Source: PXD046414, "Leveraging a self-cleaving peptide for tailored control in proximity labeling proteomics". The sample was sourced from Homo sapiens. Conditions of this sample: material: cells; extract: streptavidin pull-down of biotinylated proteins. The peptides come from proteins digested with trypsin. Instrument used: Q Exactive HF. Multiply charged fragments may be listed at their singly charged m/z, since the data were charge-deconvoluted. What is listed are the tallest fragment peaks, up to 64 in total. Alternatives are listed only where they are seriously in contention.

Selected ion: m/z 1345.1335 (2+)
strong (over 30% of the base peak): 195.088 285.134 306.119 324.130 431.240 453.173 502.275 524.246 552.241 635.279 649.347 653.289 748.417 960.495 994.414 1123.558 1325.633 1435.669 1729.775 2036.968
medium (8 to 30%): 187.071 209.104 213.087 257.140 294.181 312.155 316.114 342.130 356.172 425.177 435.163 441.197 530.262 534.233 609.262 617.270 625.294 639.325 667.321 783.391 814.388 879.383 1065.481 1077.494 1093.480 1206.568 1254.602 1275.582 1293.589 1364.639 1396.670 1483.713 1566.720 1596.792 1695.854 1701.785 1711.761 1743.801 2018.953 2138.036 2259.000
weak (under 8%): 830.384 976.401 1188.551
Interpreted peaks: {"internal GE": 187.071, "b_2": 195.088, "internal AH": 209.104, "internal PD": 213.087, "internal HF-CO": 257.140, "internal HF": 285.134, "y_2": 294.181, "b_3-H2O": 306.119, "internal PDV": 312.155, "internal GEE": 316.114, "b_3": 324.130, "internal PED": 342.130, "internal FAH": 356.172, "a_4": 425.177, "y_3": 431.240, "b_4-H2O": 435.163, "internal PEDV": 441.197, "b_4": 453.173, "y_4": 502.275, "a_5": 524.246, "internal PDVFA": 530.262, "b_5-H2O": 534.233, "b_5": 552.241, "a_6": 625.294, "b_6-H2O": 635.279, "y_5": 649.347, "b_6": 653.289, "internal PDVFAH": 667.321, "y_6": 748.417, "b_8": 879.383, "y_8": 960.495, "b_9-H2O": 976.401, "b_9": 994.414, "a_10": 1065.481, "b_10": 1093.480, "y_9": 1123.558, "b_11-H2O": 1188.551, "b_11": 1206.568, "y_10": 1254.602, "b_12-H2O": 1275.582, "b_12": 1293.589, "y_11": 1325.633, "b_13": 1364.639, "y_12": 1396.670, "b_14": 1435.669, "y_13": 1483.713, "b_15": 1566.720, "y_14": 1596.792, "y_15": 1695.854, "a_16": 1701.785, "b_16-H2O": 1711.761, "b_16": 1729.775, "y_18-H2O": 2018.953, "y_18": 2036.968, "y_19": 2138.036}
Suggested sequence: HGEEVTPEDVLSAAMYPDVFAHFK (0.99)
Molecular formula: C122H177N29O38S
Theoretical neutral mass: 2688.2530 Da
Mass error: -0.2 ppm
Matched intensity: 94%
Backbone bonds with an ion: 19 of 23
Taxon: Homo sapiens
Neutral mass: 2688.252 Da
Residues whose order the peaks leave open: H1-G2, P7-E8, P17-D18, F23-K24